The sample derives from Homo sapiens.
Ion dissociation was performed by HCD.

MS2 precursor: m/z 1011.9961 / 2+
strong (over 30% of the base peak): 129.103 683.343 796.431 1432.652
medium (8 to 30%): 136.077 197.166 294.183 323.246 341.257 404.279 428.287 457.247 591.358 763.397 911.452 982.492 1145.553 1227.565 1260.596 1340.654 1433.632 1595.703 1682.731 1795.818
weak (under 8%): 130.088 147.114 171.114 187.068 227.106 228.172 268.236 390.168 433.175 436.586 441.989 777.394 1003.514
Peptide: KVISYGDDYADLPEYFK - very strong
Modified residues: none; Chemical formula: C95H135N19O30; Cleavages seen: 13 of 16; Protein: Protein FAM118B (FAM118B, Q9BPY3); Measured neutral mass: 2021.978 Da; Stretches of unproven order: K1-V2, G6-D7, P13-E14
Ions assigned: y5 = 683.34, y1-H2O = 129.10, y12 = 1432.65, y6 = 796.43, b12 = 1340.65, b3 = 341.26, y3 = 457.25, y13 = 1595.70, b11 = 1227.57, y14 = 1682.73, y7 = 911.45, y2 = 294.18, y9 = 1145.55, Y immonium = 136.08, b5 = 591.36, y8 = 982.49, y15 = 1795.82, y10 = 1260.60, b7 = 763.40, b3-H2O = 323.25, b4 = 428.29, int PEY = 390.17, int PE = 227.11, y1 = 147.11, y1-NH3 = 130.09, b2 = 228.17